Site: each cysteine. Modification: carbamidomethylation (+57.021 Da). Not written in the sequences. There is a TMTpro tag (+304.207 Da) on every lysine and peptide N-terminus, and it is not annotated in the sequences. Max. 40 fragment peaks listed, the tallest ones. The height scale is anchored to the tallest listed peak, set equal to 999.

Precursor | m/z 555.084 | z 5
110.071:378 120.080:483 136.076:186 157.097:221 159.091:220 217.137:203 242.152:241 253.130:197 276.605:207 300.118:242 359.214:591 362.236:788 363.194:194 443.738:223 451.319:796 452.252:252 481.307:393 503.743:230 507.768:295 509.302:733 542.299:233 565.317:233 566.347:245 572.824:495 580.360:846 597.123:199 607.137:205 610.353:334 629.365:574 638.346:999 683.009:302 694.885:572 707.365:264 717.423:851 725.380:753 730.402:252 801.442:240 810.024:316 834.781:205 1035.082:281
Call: GFESPSDNSSAMLLQWHEK
Confidence: 99%
Molecular formula: C110[13C]14H189N27[15N]4O38S | Matched intensity: 75% | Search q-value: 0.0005 | Source protein: Actin-related protein 2/3 complex subunit 5 (ARPC5, O15511) | Protein positions: 113-131 | Protein's organism: Homo sapiens | Measured neutral mass: 2770.384 Da
Peak assignments:
638.346	b3
717.423	y3
580.360	y2
451.319	y1
362.236	b1
725.380	b4
509.302	b2
359.214	y3^2
629.365	y7^2
694.885	y8^2
572.824	y6^2
120.080	imm(F)
481.307	a2
110.071	imm(H)
610.353	a3
683.009	y15^3
507.768	y5-NH3^2
707.365	b4-H2O
730.402	y9^2
452.252	y4^2
300.118	int PSD
443.738	y4-NH3^2
159.091	imm(W)

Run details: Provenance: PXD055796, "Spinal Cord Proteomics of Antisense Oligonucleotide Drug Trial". The sample material stems from Homo sapiens. Sample conditions: run type: fraction series; material: spinal cord tissue; extract: high-pH reversed-phase peptide fraction; fraction: 86. The digestion used trypsin. Measured on Orbitrap Astral (HCD).